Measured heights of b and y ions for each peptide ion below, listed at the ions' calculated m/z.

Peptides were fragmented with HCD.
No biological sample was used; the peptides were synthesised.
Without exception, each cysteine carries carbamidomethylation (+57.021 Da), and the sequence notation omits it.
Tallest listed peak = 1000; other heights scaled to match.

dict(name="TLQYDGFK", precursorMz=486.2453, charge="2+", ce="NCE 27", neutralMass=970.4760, data=[(147.113,100,"y1"),(215.139,410,"b2"),(294.181,40,"y2"),(343.198,60,"b3"),(351.203,270,"y3"),(379.179,60,"y6^2"),(435.721,70,"y7^2"),(466.230,440,"y4"),(629.293,570,"y5"),(757.352,1000,"y6"),(870.436,80,"y7")])

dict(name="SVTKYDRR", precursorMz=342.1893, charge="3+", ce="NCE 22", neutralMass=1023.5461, data=[(166.114,40,"y2^2"),(175.119,30,"y1"),(187.108,70,"b2"),(305.159,20,"y4^2"),(331.220,30,"y2"),(369.206,60,"y5^2"),(419.730,1000,"y6^2"),(469.264,70,"y7^2")])

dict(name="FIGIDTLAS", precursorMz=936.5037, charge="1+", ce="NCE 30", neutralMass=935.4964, data=[(261.160,570,"b2"),(318.181,1000,"b3"),(391.219,30,"y4"),(431.265,210,"b4"),(546.292,230,"b5"),(647.340,460,"b6"),(760.424,80,"b7"),(831.461,80,"b8")])

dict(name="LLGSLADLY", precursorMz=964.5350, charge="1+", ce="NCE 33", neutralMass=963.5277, data=[(182.081,60,"y1"),(227.175,630,"b2"),(284.197,320,"b3"),(295.165,170,"y2"),(371.229,940,"b4"),(410.192,40,"y3"),(481.229,40,"y4"),(484.313,240,"b5"),(555.350,170,"b6"),(670.377,1000,"b7"),(783.461,120,"b8")])

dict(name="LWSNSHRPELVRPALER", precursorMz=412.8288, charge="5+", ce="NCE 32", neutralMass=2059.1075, data=[(175.119,270,"y1"),(293.171,50,"y5^2"),(300.171,30,"b2"),(304.162,20,"y2"),(393.900,50,"y10^3"),(417.246,60,"y3"),(420.756,40,"y7^2"),(445.933,60,"y11^3"),(477.298,180,"y8^2"),(488.283,70,"y4"),(491.620,220,"y12^3"),(501.246,30,"b4"),(520.630,310,"y13^3"),(541.819,80,"y9^2"),(558.645,400,"y14^3"),(585.336,250,"y5"),(587.655,1000,"y15^3"),(590.346,390,"y10^2")])

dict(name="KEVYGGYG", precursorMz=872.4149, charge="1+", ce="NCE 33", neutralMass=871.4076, data=[(239.103,370,"y2"),(258.145,450,"b2"),(296.124,160,"y3"),(353.146,210,"y4"),(357.213,1000,"b3"),(516.209,360,"y5"),(520.277,670,"b4"),(577.298,340,"b5"),(615.277,110,"y6"),(634.320,430,"b6"),(744.320,30,"y7"),(797.383,420,"b7")])

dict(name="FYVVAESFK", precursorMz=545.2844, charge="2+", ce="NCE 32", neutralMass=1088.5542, data=[(147.113,70,"y1"),(294.181,120,"y2"),(311.139,510,"b2"),(381.213,270,"y3"),(410.207,70,"b3"),(509.276,30,"b4"),(510.256,130,"y4"),(581.293,400,"y5"),(680.361,670,"y6"),(779.430,1000,"y7"),(942.493,180,"y8")])

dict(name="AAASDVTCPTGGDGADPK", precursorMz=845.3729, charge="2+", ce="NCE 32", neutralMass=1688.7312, data=[(143.081,260,"b2"),(147.113,50,"y1"),(214.119,210,"b3"),(244.166,850,"y2"),(301.151,90,"b4"),(359.193,50,"y3"),(416.178,270,"b5"),(430.230,10,"y4"),(457.714,20,"y10^2"),(487.251,410,"y5"),(515.246,170,"b6"),(537.730,40,"y11^2"),(602.278,80,"y6"),(616.294,100,"b7"),(659.299,70,"y7"),(716.321,150,"y8"),(776.324,70,"b8"),(817.369,60,"y9"),(914.421,1000,"y10"),(1074.452,320,"y11"),(1175.500,540,"y12"),(1274.568,80,"y13"),(1389.595,60,"y14"),(1446.580,10,"b16"),(1476.627,20,"y15")])